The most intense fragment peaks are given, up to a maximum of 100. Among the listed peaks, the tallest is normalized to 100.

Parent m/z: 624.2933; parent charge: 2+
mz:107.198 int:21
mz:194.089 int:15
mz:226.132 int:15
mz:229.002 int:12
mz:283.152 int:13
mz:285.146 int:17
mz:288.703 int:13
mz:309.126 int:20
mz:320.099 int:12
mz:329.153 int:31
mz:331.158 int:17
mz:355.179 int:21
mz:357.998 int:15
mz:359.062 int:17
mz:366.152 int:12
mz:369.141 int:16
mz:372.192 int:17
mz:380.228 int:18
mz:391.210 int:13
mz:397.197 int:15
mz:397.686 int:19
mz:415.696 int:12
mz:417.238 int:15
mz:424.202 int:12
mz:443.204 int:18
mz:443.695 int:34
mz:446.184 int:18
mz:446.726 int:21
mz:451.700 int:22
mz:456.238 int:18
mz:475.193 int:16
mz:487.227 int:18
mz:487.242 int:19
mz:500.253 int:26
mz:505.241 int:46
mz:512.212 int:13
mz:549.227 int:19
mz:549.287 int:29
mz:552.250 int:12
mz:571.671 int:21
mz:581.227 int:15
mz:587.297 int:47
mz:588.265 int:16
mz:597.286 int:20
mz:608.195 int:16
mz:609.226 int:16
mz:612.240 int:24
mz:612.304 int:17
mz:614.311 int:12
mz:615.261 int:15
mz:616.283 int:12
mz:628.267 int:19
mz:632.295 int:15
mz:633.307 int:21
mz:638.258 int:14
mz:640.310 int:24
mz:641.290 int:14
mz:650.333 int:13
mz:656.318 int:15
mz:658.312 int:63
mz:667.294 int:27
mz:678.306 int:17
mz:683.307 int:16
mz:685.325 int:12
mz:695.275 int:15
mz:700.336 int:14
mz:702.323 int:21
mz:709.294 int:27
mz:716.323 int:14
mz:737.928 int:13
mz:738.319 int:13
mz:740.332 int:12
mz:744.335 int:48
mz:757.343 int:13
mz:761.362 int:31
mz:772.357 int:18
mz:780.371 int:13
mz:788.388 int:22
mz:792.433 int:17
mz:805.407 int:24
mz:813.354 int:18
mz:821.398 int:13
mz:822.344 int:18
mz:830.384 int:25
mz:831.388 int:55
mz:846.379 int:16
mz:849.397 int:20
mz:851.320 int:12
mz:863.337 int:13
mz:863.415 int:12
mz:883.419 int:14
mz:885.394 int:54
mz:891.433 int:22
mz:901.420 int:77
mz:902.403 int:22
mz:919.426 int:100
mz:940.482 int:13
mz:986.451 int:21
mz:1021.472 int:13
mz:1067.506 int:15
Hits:
1. SGRAQDQDSQR, probability 30%
Assignments: b_3-H2O at 283.152, b_4-NH3 at 355.179, y_6-NH3^2 at 366.152, b_4 at 372.192, y_4-H2O at 487.227, b_5 at 500.253, y_4 at 505.241, b_6-H2O at 597.286, y_5 at 633.307

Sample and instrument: The peptides result from digestion with trypsin.